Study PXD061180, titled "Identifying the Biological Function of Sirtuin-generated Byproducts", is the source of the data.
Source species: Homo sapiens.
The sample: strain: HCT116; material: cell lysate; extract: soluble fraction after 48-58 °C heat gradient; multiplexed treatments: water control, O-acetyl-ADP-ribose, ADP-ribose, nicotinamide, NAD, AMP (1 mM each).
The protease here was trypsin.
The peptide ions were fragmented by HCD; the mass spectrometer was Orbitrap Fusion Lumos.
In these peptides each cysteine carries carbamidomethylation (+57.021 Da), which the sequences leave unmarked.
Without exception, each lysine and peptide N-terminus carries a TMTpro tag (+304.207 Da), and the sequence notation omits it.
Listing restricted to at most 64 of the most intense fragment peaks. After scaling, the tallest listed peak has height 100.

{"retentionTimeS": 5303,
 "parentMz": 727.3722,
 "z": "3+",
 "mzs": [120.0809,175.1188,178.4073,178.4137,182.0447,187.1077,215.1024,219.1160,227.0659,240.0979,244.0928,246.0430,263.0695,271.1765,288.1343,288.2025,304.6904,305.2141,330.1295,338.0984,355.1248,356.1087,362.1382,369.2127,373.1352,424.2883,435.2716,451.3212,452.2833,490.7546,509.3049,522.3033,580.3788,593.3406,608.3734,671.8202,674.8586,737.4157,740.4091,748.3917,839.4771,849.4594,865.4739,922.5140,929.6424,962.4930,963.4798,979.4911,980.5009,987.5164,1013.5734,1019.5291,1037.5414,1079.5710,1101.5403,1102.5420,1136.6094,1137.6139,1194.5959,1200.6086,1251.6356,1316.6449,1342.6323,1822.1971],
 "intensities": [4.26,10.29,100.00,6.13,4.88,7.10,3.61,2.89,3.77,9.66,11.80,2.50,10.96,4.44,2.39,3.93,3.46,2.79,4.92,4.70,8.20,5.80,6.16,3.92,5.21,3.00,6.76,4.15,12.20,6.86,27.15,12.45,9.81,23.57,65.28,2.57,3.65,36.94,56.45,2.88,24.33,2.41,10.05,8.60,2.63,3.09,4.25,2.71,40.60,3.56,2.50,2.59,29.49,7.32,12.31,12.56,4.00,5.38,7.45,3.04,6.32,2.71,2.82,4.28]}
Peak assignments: y1 (175.1188); y2 (288.2025); y3 (435.2716); y4 (522.3033); y5 (593.3406); y6 (740.4091); y7 (839.4771); y9 (1101.5403); y10 (1200.6086); b1 (452.2833); b2 (509.3049); b3 (608.3734); b4 (737.4157); b5 (865.4739); b6 (980.5009); b7 (1079.5710); b8 (1194.5959); y2-NH3 (271.1765); y8-CH4SO (922.5140); y9-CH4SO (1037.5414); y10-CH4SO (1136.6094); y11-CH4SO (1251.6356); b6-H2O (962.4930); b6-NH3 (963.4798); a1 (424.2883); a3 (580.3788); internal-DV-CO (187.1077); internal-DV (215.1024); internal-QD (244.0928); internal-DM(ox) (263.0695); internal-DVD (330.1295); internal-EQD-H2O (355.1248); internal-VDM(ox) (362.1382); internal-EQD (373.1352); immonium F (120.0809); whole tag (305.2141); y9 isotope (1102.5420); y10-CH4SO isotope (1137.6139)
Possible identities: {"FGVEQDVDM(ox)VFASFIR": "99%"}
Mods: oxidation on M9
Precursor mass error: +0.2 ppm
Share of listed intensity explained: 72%
Cleavages seen: 15 of 15
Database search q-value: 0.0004
Source protein: Pyruvate kinase PKM (PKM, P14618)
Protein's organism: Homo sapiens
Order not shown by the fragments: none